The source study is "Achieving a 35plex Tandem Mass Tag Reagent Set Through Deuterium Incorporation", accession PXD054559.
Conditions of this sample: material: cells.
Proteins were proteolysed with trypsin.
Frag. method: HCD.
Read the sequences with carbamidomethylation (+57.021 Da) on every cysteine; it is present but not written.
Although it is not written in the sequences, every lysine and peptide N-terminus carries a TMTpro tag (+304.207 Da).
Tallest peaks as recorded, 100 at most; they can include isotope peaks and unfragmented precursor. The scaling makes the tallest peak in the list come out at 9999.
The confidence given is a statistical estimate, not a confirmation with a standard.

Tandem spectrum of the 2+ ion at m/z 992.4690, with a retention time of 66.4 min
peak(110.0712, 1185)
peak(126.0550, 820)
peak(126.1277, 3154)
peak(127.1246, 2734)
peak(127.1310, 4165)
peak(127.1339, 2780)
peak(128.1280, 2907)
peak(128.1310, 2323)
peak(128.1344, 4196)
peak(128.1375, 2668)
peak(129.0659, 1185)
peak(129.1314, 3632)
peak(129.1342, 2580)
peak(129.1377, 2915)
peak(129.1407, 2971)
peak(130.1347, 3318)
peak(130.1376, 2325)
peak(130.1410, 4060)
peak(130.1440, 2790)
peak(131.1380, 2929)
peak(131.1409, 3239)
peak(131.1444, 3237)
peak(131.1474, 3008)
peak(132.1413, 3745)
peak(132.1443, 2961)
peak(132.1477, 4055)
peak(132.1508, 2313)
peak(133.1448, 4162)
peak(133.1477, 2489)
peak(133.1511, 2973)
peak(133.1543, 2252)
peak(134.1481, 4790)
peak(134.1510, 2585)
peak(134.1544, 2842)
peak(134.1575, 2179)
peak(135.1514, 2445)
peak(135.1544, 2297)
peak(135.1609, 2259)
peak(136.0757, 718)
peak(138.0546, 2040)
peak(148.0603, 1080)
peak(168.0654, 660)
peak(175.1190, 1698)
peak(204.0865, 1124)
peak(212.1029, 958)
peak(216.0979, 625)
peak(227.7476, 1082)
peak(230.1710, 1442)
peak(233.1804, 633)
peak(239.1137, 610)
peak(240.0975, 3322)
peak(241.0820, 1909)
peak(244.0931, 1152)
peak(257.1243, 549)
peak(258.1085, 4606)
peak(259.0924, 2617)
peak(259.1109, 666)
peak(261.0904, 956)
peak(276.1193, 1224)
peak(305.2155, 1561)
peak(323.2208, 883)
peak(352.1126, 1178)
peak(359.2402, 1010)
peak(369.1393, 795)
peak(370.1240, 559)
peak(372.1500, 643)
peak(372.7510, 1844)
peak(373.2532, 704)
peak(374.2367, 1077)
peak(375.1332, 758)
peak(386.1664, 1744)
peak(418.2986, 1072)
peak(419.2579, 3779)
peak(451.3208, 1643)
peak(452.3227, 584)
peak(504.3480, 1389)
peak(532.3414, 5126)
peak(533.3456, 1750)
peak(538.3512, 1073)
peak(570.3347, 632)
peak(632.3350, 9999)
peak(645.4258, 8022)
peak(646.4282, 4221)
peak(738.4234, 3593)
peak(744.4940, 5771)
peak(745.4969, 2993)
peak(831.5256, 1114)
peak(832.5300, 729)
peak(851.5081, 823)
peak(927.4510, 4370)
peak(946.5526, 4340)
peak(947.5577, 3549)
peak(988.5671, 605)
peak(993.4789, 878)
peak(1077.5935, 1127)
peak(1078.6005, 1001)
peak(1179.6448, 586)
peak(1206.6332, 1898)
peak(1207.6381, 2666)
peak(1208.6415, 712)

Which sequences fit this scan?
NILVSDMEMNEQQE [99%]

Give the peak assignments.
reporter = 126.13, reporter = 127.12, reporter = 127.13, reporter = 127.13, reporter = 128.13, reporter = 128.13, reporter = 128.13, reporter = 128.14, reporter = 129.13, reporter = 129.13, reporter = 129.14, reporter = 129.14, reporter = 130.13, reporter = 130.14, reporter = 130.14, reporter = 130.14, reporter = 131.14, reporter = 131.14, reporter = 131.14, reporter = 131.15, reporter = 132.14, reporter = 132.14, reporter = 132.15, reporter = 132.15, reporter = 133.14, reporter = 133.15, reporter = 133.15, reporter = 133.15, reporter = 134.15, reporter = 134.15, reporter = 134.15, reporter = 134.16, reporter = 135.15, reporter = 135.15, reporter = 135.16, y1 = 148.06, y2-18 = 258.11, y2-17 = 259.09, y2-18 13C = 259.11, y2 = 276.12, intact tag = 305.22, internal-NEQ = 372.15, internal-EMN = 375.13, y3-18 = 386.17, b1 = 419.26, a2 = 504.35, b2 = 532.34, b2 13C = 533.35, b3 = 645.43, b3 13C = 646.43, b4 = 744.49, b4 13C = 745.50, b5 = 831.53, b5 13C = 832.53, b6 = 946.55, b6 13C = 947.56, b7 = 1077.59, b7 13C = 1078.60, b8 = 1206.63, b8 13C = 1207.64, b8 13C2 = 1208.64

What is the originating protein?
C-type mannose receptor 2 (MRC2, Q9UBG0), residues 1466 to 1479.

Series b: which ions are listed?
b1, b2, b3, b4, b5, b6, b7 and b8.

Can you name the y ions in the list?
y1 and y2.